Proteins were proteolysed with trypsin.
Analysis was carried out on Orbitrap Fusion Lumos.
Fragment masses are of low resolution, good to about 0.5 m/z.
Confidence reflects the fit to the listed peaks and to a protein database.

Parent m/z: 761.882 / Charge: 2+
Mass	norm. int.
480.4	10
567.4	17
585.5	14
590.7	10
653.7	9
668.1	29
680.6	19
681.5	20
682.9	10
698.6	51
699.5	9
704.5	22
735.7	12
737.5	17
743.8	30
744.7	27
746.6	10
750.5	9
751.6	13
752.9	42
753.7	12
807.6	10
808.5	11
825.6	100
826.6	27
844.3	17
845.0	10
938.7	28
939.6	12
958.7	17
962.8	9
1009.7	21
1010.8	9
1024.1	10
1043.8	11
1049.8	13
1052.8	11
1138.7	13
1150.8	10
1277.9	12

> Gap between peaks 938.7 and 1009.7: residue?
The separation is 71.0, consistent with alanine (A) at residue mass 71.0.

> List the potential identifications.
* ASLLEALGSNSSM[+15.9949]AR | 0.99

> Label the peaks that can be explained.
  480.4 y4
  567.4 y5
  585.5 b6
  680.6 b7-H2O
  681.5 y6
  698.6 b7
  699.5 b7 isotope
  737.5 b8-H2O
  750.5 y7-H2O
  752.9 prec-H2O^2
  807.6 y8-H2O
  808.5 y8-NH3
  825.6 y8
  826.6 y8 isotope
  938.7 y9
  939.6 y9 isotope
  1009.7 y10
  1010.8 y10 isotope
  1043.8 b11
  1138.7 y11
  1277.9 b13

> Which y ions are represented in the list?
y4, y5, y6, y8, y9, y10 and y11.